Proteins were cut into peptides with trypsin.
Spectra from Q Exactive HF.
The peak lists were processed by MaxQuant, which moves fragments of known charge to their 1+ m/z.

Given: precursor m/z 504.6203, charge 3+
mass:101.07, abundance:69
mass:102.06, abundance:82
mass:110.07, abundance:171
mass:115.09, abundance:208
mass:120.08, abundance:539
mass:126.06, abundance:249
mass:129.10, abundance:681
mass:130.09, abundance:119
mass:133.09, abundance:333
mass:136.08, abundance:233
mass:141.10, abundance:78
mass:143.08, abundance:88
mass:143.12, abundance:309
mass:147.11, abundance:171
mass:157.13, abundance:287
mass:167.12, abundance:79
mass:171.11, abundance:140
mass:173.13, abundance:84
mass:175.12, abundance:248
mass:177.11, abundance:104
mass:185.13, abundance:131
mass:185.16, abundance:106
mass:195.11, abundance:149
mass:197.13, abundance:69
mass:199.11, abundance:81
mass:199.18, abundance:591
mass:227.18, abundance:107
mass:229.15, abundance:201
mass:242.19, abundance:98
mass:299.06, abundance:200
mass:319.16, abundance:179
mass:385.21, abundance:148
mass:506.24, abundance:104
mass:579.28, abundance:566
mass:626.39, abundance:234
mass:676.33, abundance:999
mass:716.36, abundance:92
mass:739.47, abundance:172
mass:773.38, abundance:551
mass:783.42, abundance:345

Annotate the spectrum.
- 147.11: y1 +K
- 319.16: y2 +D[Carbamidomethyl]
- 579.28: y4 +PY
- 676.33: y5 +P
- 773.38: y6 +P
- 242.19: b2 +LK
- 626.39: b6
- 739.47: b7 +I
- 129.10: y1-H2O
- 130.09: y1-NH3
- 385.21: internal-VLDG
- 136.08: Y immonium

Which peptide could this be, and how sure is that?
* LKVLDGIPPPYD[Carbamidomethyl]K: 0.90

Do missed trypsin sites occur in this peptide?
1 in total, after K2.

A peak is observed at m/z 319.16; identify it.
m/z 319.16 is y2: the last 2 residues (DK), charge 1+.

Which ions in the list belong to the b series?
b2, b6 and b7.

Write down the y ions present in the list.
y1, y2, y4, y5 and y6.